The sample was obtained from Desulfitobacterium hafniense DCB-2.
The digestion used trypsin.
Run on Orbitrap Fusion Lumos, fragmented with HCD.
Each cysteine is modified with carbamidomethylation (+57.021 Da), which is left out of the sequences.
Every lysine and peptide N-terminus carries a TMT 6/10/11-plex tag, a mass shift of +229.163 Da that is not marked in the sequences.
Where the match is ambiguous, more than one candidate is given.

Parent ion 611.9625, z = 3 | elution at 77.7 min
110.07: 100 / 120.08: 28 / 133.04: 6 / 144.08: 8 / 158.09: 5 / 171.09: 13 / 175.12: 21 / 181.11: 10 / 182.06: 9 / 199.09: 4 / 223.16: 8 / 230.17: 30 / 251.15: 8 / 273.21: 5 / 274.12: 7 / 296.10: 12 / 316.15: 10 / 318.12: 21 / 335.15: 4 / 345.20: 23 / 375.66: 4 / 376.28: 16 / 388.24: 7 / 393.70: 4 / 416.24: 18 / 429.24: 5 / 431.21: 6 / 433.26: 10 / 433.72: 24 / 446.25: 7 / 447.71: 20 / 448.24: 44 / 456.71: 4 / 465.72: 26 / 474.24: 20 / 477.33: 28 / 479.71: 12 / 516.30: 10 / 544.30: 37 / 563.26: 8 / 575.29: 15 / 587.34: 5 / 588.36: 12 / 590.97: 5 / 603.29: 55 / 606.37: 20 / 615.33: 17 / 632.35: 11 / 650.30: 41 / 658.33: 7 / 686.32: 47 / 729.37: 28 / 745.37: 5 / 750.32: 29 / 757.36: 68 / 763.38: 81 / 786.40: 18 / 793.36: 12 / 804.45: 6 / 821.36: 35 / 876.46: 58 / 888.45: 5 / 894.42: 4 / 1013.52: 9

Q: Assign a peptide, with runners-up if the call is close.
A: DEEM[Oxidation]AHLLSDLCR
Conf.: near certain, 99%

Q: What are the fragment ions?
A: immonium H = 110.07 | y6 = 763.38 | b5-CH4SO = 757.36 | y7 = 876.46 | b3 = 603.29 | b4-CH4SO = 686.32 | y3 = 448.24 | y5 = 650.30 | b5 = 821.36 | cleaved tag = 230.17 | b4 = 750.32 | b1 = 345.20 | y1 = 175.12 | y2-NH3 = 318.12 | b2 = 474.24 | a3 = 575.29 | b6++ = 479.71 | a5 = 793.36 | int. LSD = 316.15 | y8 = 1013.52 | int. HL = 251.15 | int. HL-CO = 223.16 | y4 = 563.26 | a2 = 446.25 | int. LC = 274.12 | immonium C(cam) = 133.04 | y3-NH3 = 431.21 | y1-NH3 = 158.09 | int. LLSD = 429.24 | y6-H2O = 745.37 | b6-CH4SO = 894.42 | y2 = 335.15

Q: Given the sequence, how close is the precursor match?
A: The computed m/z is 611.9606; the error is therefore +3.1 ppm.

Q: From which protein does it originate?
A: Uncharacterized protein (Dhaf_0102, B8FY66), residues 297 to 309.